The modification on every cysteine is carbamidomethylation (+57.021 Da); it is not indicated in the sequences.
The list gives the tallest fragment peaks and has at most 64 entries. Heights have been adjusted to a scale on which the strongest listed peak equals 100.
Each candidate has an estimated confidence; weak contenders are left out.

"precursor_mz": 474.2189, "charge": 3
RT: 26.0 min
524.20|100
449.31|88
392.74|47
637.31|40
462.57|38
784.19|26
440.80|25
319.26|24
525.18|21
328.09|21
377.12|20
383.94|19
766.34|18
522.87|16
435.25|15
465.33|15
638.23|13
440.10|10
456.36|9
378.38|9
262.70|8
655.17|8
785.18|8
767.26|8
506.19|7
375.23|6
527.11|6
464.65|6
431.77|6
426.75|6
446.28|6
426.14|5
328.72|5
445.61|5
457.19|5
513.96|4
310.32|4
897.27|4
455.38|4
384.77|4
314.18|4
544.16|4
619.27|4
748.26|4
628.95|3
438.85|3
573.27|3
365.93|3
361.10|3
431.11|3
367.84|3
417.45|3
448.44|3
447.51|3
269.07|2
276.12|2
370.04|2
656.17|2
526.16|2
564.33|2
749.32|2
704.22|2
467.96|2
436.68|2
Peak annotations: 262.70 [y4^2+] | 269.07 [b2] | 276.12 [y2] | 319.26 [y5^2+ or b5-18^2+] | 328.09 [b5^2+] | 370.04 [a3] | 377.12 [y3] | 392.74 [b6^2+] | 440.10 [b7-18^2+] | 449.31 [b7^2+] | 506.19 [y4-18] | 522.87 [b8^2+] | 524.20 [y4] | 525.18 [y4 M+1] | 527.11 [b4] | 573.27 [b9^2+] | 637.31 [y5] | 638.23 [y5 M+1] | 655.17 [b5] | 656.17 [b5 M+1] | 766.34 [y6] | 767.26 [y6 M+1] | 784.19 [b6] | 785.18 [b6 M+1] | 897.27 [b7]
Shortlist:
- MHEEQELFTEK: very high, 99%
Modified residues: none
Precursor error: +0.6 ppm
Share of listed intensity explained: 67%
Bonds covered: 7 of 10
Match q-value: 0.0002
Residues whose order the peaks leave open: M1-H2, E10-K11

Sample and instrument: Sample conditions: run type: standard; material: synthetic tryptic peptide pool. Acquisition details: instrument Orbitrap Fusion ETD, fragmentation CID. Fragment tolerance: 0.5 m/z. No biological sample was used; the peptides were synthesised.